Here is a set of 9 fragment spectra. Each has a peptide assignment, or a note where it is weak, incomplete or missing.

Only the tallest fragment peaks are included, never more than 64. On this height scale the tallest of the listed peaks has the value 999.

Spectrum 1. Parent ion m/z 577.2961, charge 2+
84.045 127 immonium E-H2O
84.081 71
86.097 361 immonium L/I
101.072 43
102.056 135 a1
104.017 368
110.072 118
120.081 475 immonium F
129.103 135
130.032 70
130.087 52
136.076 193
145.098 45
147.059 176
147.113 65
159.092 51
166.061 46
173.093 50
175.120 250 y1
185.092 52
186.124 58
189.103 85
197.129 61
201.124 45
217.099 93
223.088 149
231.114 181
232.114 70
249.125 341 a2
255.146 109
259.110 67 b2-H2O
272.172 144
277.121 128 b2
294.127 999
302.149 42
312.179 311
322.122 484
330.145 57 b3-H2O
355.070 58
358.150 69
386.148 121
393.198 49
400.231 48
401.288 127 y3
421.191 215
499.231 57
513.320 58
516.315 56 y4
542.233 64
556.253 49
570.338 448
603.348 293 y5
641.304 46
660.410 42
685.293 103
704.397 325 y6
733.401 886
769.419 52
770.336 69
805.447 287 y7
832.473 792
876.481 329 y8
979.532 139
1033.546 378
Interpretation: EFATTSDILR at M+1 - 0.90

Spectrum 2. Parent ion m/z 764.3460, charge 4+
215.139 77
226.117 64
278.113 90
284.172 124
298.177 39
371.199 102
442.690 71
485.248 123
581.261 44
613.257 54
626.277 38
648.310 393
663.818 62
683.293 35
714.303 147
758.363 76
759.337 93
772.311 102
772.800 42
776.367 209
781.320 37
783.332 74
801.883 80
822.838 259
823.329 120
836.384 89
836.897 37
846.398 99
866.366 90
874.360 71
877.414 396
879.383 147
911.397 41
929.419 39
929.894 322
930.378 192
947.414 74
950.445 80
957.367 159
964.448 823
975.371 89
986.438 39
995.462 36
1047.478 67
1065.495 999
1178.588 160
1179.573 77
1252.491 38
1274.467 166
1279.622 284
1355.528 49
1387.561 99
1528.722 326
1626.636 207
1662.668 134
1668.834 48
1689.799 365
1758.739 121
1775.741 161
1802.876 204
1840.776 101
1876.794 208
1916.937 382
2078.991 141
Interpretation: none found

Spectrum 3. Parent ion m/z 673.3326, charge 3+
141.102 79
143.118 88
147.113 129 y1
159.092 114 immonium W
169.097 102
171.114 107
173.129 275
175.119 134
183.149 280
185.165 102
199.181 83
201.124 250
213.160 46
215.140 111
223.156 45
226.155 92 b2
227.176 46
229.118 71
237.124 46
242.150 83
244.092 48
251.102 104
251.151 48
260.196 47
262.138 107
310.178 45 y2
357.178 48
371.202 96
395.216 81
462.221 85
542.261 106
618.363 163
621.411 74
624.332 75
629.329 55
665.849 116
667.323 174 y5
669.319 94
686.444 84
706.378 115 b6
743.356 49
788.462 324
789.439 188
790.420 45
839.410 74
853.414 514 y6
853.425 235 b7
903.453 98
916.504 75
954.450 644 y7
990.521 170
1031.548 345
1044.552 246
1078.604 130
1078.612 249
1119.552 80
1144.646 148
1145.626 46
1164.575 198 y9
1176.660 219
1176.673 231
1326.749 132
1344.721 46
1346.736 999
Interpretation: KPHITEM[Oxidation]PITWGNWYK at M+1 - 0.90

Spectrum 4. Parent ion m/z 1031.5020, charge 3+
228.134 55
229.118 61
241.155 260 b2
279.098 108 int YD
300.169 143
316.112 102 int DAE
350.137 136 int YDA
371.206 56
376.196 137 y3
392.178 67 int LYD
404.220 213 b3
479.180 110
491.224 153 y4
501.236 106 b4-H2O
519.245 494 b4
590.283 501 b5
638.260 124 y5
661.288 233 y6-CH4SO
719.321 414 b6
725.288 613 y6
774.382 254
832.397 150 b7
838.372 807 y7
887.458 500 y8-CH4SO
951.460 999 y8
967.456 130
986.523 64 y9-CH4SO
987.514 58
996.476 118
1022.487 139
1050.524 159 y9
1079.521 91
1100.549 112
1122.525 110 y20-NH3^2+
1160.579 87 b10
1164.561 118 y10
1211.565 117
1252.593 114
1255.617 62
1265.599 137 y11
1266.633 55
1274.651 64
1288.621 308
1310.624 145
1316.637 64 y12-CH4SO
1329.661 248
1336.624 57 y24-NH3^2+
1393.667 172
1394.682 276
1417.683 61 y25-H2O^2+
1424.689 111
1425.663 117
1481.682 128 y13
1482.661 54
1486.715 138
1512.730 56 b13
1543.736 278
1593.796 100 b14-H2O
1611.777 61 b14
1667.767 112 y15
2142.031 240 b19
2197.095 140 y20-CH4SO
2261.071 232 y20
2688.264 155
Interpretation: [Formyl]-VLYDAEISQIHQSVTDTNVILSM[Oxidation]DNSR - 0.90

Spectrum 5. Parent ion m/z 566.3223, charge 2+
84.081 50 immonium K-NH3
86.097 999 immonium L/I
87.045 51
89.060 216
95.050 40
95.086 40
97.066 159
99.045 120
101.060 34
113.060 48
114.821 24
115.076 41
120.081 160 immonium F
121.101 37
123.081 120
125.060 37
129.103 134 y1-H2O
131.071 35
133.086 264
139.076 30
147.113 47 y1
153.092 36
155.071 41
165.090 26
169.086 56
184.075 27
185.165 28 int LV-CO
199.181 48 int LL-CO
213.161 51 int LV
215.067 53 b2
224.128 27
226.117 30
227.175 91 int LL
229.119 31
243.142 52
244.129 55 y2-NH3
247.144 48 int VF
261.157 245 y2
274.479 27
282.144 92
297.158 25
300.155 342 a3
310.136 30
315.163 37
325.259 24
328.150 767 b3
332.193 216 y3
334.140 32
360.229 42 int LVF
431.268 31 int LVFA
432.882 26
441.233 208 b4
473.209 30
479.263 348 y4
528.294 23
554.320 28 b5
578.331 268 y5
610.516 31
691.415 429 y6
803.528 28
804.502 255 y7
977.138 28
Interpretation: [Formyl]-DALLLVFANK - 0.90

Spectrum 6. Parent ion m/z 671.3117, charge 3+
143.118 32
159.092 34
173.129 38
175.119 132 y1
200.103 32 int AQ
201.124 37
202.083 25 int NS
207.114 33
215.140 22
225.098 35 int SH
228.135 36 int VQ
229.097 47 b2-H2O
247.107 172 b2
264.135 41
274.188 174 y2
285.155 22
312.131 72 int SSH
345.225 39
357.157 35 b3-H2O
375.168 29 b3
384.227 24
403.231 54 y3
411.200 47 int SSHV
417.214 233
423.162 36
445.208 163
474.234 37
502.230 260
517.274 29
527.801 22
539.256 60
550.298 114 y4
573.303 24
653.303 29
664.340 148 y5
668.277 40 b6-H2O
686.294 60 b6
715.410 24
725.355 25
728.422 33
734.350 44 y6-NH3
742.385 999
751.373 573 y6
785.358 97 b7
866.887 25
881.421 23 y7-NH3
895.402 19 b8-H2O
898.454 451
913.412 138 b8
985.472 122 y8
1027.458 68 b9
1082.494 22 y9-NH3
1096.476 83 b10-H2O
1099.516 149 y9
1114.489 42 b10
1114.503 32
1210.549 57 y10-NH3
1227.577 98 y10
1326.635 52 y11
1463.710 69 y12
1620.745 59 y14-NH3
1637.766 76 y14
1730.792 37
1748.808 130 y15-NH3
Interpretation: [Formyl]-FAQSSHVQNSFSNFEVR - 0.75

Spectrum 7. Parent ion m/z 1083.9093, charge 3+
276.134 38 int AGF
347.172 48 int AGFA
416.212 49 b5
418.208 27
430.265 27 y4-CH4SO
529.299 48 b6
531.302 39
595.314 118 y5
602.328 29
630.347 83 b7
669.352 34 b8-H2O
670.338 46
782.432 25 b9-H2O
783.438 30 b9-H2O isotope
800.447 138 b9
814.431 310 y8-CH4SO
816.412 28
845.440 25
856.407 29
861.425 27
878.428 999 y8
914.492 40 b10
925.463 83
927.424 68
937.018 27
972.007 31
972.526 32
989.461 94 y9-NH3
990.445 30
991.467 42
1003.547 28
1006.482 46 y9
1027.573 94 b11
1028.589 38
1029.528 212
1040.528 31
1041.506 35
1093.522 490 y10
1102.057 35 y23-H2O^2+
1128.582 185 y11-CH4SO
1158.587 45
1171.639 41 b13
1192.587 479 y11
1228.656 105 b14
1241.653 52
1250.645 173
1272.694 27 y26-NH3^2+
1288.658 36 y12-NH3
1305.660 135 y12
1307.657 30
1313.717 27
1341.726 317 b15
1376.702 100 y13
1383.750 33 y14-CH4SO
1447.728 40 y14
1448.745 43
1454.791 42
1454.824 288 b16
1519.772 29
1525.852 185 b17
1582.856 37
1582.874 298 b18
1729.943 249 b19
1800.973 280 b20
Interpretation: LSGSALTGINLGSGLIAGFAAAIVSQPADTM[Oxidation]LSK at M+2 - 0.99

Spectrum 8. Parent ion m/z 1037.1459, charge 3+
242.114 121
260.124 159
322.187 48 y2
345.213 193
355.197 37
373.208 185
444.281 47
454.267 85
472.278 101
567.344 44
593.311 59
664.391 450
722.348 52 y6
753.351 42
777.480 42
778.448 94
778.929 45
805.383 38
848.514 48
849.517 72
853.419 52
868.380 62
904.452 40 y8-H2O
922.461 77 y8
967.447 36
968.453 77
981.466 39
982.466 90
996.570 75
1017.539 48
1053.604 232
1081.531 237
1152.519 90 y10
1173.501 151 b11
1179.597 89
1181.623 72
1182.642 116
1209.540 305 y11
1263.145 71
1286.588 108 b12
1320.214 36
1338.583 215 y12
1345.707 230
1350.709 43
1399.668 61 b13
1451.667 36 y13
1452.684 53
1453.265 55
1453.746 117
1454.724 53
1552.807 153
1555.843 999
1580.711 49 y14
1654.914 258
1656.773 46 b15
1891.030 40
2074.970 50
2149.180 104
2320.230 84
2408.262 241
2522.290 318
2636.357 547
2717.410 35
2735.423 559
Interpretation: TKGDEAQNEAEILQELEGDDSLEAAEFR at M+2 - 0.90

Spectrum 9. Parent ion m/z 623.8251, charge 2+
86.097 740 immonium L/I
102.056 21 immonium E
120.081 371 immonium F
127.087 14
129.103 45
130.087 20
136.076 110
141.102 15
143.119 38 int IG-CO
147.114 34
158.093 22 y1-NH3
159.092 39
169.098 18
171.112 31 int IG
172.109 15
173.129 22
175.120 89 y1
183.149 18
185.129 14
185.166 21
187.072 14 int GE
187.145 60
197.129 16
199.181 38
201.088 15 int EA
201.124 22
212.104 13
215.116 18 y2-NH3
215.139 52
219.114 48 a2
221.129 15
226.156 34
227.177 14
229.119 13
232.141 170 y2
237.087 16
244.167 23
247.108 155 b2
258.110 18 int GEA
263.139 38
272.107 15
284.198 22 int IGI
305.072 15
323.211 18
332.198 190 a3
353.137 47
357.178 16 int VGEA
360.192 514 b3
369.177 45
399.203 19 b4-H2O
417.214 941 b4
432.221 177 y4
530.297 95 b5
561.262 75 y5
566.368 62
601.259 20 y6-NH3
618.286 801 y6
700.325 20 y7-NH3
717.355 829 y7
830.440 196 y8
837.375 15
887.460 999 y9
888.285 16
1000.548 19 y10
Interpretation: [Formyl]-AFIGIVGEAEGR - 0.90

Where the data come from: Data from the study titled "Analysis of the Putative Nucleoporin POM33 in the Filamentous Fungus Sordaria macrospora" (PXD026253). Source organism: Sordaria macrospora. Proteins were proteolysed with trypsin. These spectra were measured on Q Exactive HF. The software merged each recognised isotope cluster into one peak at charge 1.